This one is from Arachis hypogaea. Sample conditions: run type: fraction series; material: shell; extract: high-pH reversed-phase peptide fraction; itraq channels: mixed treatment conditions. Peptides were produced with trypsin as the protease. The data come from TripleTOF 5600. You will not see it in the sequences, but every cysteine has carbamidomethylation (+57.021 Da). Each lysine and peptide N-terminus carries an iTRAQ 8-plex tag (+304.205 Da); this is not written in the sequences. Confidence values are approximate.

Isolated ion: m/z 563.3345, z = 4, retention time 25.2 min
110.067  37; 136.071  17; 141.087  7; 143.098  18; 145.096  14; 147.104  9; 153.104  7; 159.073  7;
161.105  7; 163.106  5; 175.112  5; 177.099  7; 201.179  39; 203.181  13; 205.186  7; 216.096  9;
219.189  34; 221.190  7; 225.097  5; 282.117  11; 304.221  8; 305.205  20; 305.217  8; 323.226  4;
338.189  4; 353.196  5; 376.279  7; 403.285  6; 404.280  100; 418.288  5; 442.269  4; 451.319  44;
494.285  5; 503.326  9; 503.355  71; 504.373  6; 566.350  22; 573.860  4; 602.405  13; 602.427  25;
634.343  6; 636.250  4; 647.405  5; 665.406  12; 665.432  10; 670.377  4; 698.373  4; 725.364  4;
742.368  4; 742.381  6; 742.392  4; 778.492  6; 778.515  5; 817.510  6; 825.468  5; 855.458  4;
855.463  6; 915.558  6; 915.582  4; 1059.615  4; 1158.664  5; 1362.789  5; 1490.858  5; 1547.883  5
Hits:
1. VVVTGGAGFVGSHLVDK	99%
Chemical formula: C88[13C]14H168N26[15N]2O28
Calculated monoisotopic mass: 2249.2993 Da
Explained intensity: 42%
Bonds covered: 12 of 16
From protein: UDP-glucuronic acid decarboxylase 1 (Ahy_A02g008074, A0A445EDP9)
Protein positions: 117-133
Protein's organism: Arachis hypogaea
What each peak is:
110.067  37 "?"; 136.071  17 "?"; 141.087  7 "?"; 143.098  18 "?"; 145.096  14 "?"; 147.104  9 "?"; 153.104  7 "?"; 159.073  7 "?";
161.105  7 "?"; 163.106  5 "?"; 175.112  5 "?"; 177.099  7 "?"; 201.179  39 "?"; 203.181  13 "?"; 205.186  7 "?"; 216.096  9 "?";
219.189  34 "?"; 221.190  7 "?"; 225.097  5 "internal SH"; 282.117  11 "?"; 304.221  8 "?"; 305.205  20 "?"; 305.217  8 "?"; 323.226  4 "?";
338.189  4 "?"; 353.196  5 "?"; 376.279  7 "a_1"; 403.285  6 "?"; 404.280  100 "b_1"; 418.288  5 "?"; 442.269  4 "?"; 451.319  44 "y_1";
494.285  5 "?"; 503.326  9 "?"; 503.355  71 "b_2"; 504.373  6 "?"; 566.350  22 "y_2"; 573.860  4 "?"; 602.405  13 "?"; 602.427  25 "b_3";
634.343  6 "?"; 636.250  4 "?"; 647.405  5 "y_3-H2O"; 665.406  12 "y_3"; 665.432  10 "?"; 670.377  4 "?"; 698.373  4 "?"; 725.364  4 "?";
742.368  4 "?"; 742.381  6 "?"; 742.392  4 "?"; 778.492  6 "y_4"; 778.515  5 "?"; 817.510  6 "b_6"; 825.468  5 "?"; 855.458  4 "?";
855.463  6 "?"; 915.558  6 "y_5"; 915.582  4 "?"; 1059.615  4 "y_7"; 1158.664  5 "y_8"; 1362.789  5 "y_10"; 1490.858  5 "?"; 1547.883  5 "?"